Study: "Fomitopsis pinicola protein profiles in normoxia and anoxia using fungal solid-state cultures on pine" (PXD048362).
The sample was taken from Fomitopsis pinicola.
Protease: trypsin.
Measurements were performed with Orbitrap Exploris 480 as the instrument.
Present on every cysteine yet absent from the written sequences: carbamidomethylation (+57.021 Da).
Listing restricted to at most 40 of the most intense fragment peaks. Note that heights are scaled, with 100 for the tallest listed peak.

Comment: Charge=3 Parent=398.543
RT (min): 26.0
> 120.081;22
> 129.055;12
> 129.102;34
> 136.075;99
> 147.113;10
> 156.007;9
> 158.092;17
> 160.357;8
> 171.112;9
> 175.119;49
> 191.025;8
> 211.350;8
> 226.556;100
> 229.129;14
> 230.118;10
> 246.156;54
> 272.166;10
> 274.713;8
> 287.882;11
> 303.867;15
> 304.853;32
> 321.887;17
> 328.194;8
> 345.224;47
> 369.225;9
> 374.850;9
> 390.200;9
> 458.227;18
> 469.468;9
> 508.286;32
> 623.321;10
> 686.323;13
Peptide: VKDDLDYVAR
Posterior probability: 0.98
Mods: none
Molecular formula: C52H84N14O18
Cleavages seen: 6 of 9
From protein: Actin cytoskeleton-regulatory complex protein PAN1 (FOMPIDRAFT_1031532, S8E0R5)
Residues: 446-455
Measured neutral mass: 1192.607 Da
Order not shown by the fragments: V1-D4
Peaks accounted for: 136.075 = Imm-Y, 246.156 = y2+, 175.119 = y1+, 345.224 = y3+, 508.286 = y4+, 458.227 = b4+, 158.092 = y1-NH3+, 229.129 = y2-NH3+, 623.321 = y5+, 171.112 = internal VA, 328.194 = y3-NH3+